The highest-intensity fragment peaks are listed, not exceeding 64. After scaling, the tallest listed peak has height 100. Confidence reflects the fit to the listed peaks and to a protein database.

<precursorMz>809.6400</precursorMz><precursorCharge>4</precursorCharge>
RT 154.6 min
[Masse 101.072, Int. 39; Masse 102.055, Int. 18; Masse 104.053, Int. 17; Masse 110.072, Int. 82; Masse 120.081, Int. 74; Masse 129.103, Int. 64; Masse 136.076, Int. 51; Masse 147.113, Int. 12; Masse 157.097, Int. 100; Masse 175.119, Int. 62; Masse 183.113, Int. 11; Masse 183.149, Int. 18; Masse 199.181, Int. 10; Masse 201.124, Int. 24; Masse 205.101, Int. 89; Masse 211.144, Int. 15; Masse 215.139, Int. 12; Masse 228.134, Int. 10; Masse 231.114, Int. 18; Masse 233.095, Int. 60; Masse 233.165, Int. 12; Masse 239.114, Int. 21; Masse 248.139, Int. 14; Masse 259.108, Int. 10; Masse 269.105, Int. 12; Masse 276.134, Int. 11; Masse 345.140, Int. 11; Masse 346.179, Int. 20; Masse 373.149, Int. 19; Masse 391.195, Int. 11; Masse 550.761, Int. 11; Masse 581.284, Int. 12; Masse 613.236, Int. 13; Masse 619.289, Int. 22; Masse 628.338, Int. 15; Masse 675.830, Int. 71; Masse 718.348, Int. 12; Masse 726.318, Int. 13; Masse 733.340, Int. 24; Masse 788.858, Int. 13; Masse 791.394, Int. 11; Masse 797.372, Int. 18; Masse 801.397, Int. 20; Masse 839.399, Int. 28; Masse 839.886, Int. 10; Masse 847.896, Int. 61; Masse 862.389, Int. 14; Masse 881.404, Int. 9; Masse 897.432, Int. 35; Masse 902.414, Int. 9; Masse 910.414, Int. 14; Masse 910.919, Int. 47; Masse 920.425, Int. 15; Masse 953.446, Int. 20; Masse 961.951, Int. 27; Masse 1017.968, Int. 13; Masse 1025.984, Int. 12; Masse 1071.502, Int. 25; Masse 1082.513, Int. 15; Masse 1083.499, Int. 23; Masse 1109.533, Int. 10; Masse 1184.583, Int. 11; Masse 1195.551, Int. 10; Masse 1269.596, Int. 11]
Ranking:
* TMLITHMQDLQEVTQDLHYENFRSER isolated at M+1	0.90
Chemical formula: C138H216N40O46S2
Monoisotopic mass: 3233.5234 Da
Matched intensity: 65%
Bonds covered: 15 of 25
From protein: Septin-2 (SEPTIN2, Q15019)
Measured neutral mass: 3234.531 Da (M+1 peak)
Assigned peaks: 175.119 y1 | 391.195 y3 | 550.761 y8(2+) | 619.289 y9(2+) | 675.830 y10(2+) | 733.340 y11(2+) | 797.372 y12(2+) | 847.896 y13(2+) | 897.432 y14(2+) | 961.951 y15(2+) | 1025.984 y16(2+) | 1082.513 y17(2+) | 1269.596 y20(2+) | 233.095 b2 | 346.179 b3 | 1071.502 b9 | 1184.583 b10 | 920.425 y7-17 | 1083.499 y8-17 | 788.858 y12-17(2+) | 953.446 y15-17(2+) | 1195.551 y19-17(2+) | 205.101 a2 | 183.113 int. VT-18 | 201.124 int. VT | 215.139 int. IT | 239.114 int. TH | 269.105 int. HM | 345.140 int. TQD | 101.072 immonium Q | 102.055 immonium E | 104.053 immonium M | 110.072 immonium H | 120.081 immonium F | 136.076 immonium Y

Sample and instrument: Sample origin: Homo sapiens. Conditions of this sample: material: peripheral blood mononuclear cells; treatment: inflammatory stimulation; extract: nuclear proteins; method: Q Exactive LC-MS/MS. Digest: trypsin. Peptide fragmentation: HCD.